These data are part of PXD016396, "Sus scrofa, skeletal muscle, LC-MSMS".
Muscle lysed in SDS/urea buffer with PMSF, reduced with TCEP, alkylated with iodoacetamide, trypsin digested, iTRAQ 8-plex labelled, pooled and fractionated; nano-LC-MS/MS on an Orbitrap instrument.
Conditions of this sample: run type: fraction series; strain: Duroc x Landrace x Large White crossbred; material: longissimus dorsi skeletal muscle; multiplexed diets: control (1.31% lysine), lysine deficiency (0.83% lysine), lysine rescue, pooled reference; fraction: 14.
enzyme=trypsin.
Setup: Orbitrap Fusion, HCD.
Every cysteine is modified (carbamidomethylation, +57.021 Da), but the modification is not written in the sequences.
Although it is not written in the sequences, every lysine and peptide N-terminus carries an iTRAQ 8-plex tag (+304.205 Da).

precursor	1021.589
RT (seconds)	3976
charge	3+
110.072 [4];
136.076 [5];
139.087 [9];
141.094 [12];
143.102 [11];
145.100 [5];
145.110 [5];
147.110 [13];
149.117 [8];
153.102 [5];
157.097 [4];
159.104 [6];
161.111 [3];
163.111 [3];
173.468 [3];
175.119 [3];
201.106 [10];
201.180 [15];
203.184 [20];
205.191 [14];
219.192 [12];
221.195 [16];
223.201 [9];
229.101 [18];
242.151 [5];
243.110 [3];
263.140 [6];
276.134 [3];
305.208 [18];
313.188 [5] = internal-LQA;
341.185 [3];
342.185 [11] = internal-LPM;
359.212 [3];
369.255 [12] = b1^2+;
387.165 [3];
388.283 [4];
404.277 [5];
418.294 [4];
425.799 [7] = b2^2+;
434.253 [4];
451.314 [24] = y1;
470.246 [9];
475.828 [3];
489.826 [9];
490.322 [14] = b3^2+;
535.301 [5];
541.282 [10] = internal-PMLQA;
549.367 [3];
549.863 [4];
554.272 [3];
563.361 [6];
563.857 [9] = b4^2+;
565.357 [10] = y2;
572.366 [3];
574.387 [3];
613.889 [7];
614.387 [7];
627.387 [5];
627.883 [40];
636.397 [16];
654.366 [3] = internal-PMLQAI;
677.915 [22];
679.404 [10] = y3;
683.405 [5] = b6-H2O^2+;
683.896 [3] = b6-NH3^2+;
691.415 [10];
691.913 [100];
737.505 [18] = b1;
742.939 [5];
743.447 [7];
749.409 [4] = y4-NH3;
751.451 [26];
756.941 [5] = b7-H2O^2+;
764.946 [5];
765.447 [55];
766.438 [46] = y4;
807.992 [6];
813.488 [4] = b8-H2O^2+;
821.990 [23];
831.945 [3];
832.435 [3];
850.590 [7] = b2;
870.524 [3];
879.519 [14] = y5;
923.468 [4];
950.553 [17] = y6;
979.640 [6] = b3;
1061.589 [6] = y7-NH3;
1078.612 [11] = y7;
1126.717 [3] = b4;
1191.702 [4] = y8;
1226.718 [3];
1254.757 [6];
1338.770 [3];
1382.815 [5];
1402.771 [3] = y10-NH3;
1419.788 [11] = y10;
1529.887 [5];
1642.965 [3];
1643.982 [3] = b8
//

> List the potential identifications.
KIEFEQFLPMLQAISNNK (fairly confident) or KIEFQEFLPMLQAISNNK (doubtful)
The order of two neighbouring residues is in doubt.

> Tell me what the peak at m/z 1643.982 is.
The ion observed at m/z 1643.982 is b8. It represents the first 8 residues (KIEFEQFL), charge 1+.

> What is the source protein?
Myosin light chain 1/3, skeletal muscle isoform (A0A8D2BMX3), residues 229 to 246 (shared; other genes: 24).

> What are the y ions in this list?
y1, y2, y3, y4, y5, y6, y7, y8 and y10.